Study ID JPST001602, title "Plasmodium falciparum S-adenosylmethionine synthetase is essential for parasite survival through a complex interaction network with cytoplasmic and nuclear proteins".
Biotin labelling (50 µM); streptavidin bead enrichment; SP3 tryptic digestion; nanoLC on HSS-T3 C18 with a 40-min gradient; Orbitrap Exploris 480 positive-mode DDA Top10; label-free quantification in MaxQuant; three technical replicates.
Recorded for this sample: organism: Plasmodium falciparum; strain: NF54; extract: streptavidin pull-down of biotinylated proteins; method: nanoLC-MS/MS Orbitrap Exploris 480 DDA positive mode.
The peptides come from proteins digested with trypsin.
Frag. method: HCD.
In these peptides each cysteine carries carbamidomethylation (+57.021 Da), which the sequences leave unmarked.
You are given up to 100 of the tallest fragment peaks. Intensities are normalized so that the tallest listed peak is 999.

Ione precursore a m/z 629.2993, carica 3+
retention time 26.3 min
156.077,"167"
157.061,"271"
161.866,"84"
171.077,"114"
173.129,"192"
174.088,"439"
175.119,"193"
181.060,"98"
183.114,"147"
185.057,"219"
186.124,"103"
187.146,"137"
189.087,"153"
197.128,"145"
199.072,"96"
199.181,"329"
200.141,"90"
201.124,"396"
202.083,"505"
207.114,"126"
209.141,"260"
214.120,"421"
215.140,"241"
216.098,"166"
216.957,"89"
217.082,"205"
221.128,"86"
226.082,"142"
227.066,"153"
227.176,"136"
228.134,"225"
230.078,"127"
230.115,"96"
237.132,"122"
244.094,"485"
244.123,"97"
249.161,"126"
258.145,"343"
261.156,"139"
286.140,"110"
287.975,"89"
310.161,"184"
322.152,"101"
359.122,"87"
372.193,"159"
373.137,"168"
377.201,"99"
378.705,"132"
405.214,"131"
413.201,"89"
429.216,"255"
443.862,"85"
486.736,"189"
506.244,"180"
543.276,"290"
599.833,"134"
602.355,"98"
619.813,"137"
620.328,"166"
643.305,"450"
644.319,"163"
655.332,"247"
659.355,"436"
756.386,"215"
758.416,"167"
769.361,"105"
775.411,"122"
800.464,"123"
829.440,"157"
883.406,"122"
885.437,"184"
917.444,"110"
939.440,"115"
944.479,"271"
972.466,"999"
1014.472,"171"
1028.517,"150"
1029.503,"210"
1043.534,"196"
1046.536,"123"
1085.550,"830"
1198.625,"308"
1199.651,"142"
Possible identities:
  NSNEDQILSEIHETEK 0.99
Matched intensity: 36%; Bond coverage: 9 of 15; Measured neutral mass: 1884.876 Da; Residues whose order the peaks leave open: N1-S2, N3-Q6, T14-K16
Annotation:
174.088 a2
185.057 b2-NH3
202.083 b2
258.145 y2-H2O
322.152 y5++
359.122 internal NED
373.137 internal EDQ
377.201 y3
378.705 y6++
486.736 y8++
506.244 y4
543.276 y9++
643.305 y5
655.332 y11-NH3++
756.386 y6
885.437 y7
972.466 y8
1085.550 y9
1198.625 y10